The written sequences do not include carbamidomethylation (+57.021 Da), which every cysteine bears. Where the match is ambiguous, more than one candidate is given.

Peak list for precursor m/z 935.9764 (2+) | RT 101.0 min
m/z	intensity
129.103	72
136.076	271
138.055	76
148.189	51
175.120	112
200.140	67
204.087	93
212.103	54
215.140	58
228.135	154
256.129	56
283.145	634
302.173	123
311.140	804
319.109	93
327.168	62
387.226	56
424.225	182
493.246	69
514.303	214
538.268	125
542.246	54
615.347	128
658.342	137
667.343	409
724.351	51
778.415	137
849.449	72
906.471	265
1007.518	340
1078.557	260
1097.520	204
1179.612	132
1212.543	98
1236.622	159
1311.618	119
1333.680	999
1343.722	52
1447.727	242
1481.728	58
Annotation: 175.12: y1+ +R; 514.30: y4+ +PLE; 615.35: y5+ +T; 778.42: y6+ +Y; 849.45: y7+ +A; 906.47: y8+ +G; 1007.52: y9+ +T; 1078.56: y10+ +A; 1179.61: y11+ +T; 1236.62: y12+ +G; 1333.68: y13+ +P; 667.34: y13++; 1447.73: y14+ +N; 311.14: b2+ +FY; 424.23: b3+ +I; 538.27: b4+ +N; 658.34: y13-H2O++; 283.15: a2+; 200.14: internal IN-CO; 212.10: internal NP; 228.14: internal IN; 256.13: internal PGT; 327.17: internal PGTA; 136.08: Imm-Y
Top candidate: FYINPGTATGAYTPLER
Confidence in the match: very strong
Precursor mass error: +6.5 ppm | Explained intensity: 82% | Bonds covered: 13 of 16 | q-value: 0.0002 | Protein match: Vacuolar protein sorting-associated protein 29 (NEMVEDRAFT_v1g182326, A7RV73) | Position in protein: 128-144 | Order not fixed by the main ion series: F1-Y2, P14-E16

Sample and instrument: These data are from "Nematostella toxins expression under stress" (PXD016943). The sample was prepared from Nematostella vectensis. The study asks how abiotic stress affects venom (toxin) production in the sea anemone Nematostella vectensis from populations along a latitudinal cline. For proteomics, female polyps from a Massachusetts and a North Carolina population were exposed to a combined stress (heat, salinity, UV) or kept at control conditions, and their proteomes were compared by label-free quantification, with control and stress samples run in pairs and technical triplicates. The sample: material: whole polyps (3 females pooled); strain: North Carolina population; treatment: control (20 °C, normal conditions). Digested with trypsin. For these measurements the instrument was Q Exactive and fragmentation was done by HCD.